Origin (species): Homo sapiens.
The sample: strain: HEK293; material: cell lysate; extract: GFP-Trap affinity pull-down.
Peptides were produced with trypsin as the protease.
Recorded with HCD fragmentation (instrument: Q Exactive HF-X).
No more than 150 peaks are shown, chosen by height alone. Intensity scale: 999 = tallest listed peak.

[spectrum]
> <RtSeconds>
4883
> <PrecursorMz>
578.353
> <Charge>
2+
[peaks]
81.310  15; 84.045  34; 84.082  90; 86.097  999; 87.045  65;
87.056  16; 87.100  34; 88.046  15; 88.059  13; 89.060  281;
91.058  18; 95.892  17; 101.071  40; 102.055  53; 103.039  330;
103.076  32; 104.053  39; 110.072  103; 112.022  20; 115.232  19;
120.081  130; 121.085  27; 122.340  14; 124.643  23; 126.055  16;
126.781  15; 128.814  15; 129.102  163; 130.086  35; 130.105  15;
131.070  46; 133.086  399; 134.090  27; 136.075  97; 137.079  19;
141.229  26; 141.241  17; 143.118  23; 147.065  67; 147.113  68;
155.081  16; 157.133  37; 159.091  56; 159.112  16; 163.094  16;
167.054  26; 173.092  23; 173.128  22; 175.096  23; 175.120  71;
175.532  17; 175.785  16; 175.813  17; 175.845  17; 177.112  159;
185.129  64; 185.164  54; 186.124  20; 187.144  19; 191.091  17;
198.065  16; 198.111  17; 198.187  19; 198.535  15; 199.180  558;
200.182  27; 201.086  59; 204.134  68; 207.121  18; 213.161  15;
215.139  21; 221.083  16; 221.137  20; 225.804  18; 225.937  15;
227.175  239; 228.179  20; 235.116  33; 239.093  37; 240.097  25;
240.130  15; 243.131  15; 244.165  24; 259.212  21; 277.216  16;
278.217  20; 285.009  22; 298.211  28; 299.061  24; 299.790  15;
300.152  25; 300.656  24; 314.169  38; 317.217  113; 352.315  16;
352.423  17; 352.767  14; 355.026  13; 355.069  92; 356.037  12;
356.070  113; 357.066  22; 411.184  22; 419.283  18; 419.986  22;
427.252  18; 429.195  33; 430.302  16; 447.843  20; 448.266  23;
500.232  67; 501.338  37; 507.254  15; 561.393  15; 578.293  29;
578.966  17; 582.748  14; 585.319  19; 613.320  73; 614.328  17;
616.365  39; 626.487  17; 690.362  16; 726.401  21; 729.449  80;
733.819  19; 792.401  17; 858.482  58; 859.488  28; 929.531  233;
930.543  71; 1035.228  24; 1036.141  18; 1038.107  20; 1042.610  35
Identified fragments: y1 = 147.113, y2 = 204.134, y3 = 317.217, y4 = 430.302, y5 = 501.338, y6 = 616.365, y7 = 729.449, y8 = 858.482, y9 = 929.531, y10 = 1042.610, b2 = 227.175, b3 = 298.211, b4 = 427.252, b7 = 726.401, y1-H2O = 129.102, y1-NH3 = 130.086, y2-H2O = 186.124, a2 = 199.180, internal LDA = 300.152, internal LAE = 314.169, internal AELD = 429.195, imm E-H2O = 84.045, imm K-NH3 = 84.082, imm L/I = 86.097, imm E = 102.055, imm L/I isotope = 87.100, y1-H2O isotope = 130.105, a2 isotope = 200.182, b2 isotope = 228.179, y8 isotope = 859.488
Proposed sequence: LLAELDAIIGK
Confidence: secure
Calculated monoisotopic mass: 1154.6911 Da
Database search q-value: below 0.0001
From protein: MORC family CW-type zinc finger protein 3 (MORC3, Q14149)
Observed mass: 1154.691 Da
Residues whose order the peaks leave open: none